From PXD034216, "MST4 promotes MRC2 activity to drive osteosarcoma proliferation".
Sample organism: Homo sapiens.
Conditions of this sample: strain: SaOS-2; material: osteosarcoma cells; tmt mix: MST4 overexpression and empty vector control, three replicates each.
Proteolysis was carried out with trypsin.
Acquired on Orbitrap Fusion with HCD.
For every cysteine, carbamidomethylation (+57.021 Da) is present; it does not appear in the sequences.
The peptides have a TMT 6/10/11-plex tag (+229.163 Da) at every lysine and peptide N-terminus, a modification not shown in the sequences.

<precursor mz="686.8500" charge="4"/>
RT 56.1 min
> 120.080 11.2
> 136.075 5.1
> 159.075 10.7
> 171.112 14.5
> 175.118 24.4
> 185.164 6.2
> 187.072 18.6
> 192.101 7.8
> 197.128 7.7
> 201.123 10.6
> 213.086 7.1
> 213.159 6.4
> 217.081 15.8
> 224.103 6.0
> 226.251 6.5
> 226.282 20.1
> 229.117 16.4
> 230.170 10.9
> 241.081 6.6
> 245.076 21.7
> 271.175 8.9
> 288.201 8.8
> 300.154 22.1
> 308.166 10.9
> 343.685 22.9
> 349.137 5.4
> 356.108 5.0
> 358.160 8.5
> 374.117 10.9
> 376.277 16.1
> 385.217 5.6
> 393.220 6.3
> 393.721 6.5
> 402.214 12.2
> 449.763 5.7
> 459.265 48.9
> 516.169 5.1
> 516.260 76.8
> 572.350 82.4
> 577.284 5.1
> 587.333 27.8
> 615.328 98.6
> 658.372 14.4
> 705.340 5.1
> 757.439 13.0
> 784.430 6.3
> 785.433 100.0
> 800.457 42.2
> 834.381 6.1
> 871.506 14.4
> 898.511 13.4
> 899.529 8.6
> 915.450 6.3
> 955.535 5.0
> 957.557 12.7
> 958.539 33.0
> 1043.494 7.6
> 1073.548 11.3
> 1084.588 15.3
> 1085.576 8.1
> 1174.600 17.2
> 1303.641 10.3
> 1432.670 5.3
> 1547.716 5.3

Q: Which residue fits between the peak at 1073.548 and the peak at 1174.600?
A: The gap is 101.052, which matches threonine (T), residue mass 101.048.

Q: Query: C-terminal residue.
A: Arginine, i.e. R.

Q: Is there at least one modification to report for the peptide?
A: Modifications to report: none.

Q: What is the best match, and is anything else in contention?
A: GDNVAVIGEIDEETDSALDLGNIR - near certain

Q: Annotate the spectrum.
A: y_1 = 175.12, y_2 = 288.20, y_4 = 459.27, y_5 = 572.35, y_7 = 800.46, y_8 = 871.51, y_10 = 1073.55, y_11 = 1174.60, y_12 = 1303.64, y_13 = 1432.67, y_14 = 1547.72, b_2 = 402.21, b_3 = 516.26, b_4 = 615.33, b_6 = 785.43, b_7 = 898.51, b_8 = 955.54, b_9 = 1084.59, y_2-NH3 = 271.18, y_3-NH3 = 385.22, a_4 = 587.33, a_6 = 757.44, internal SA = 159.08, internal VA = 171.11, internal VI-CO = 185.16, internal GE = 187.07, internal ID-CO = 201.12, internal VI = 213.16, internal TD = 217.08, internal ID = 229.12, internal DE = 245.08, internal IGE = 300.15, internal DEE-H2O = 356.11, internal EID = 358.16, internal DEE = 374.12, intact tag = 230.17

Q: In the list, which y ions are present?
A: y1, y2, y4, y5, y7, y8, y10, y11, y12, y13 and y14.

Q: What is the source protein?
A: U6 snRNA-associated Sm-like protein LSm8 (LSM8, O95777), residues 64 to 87.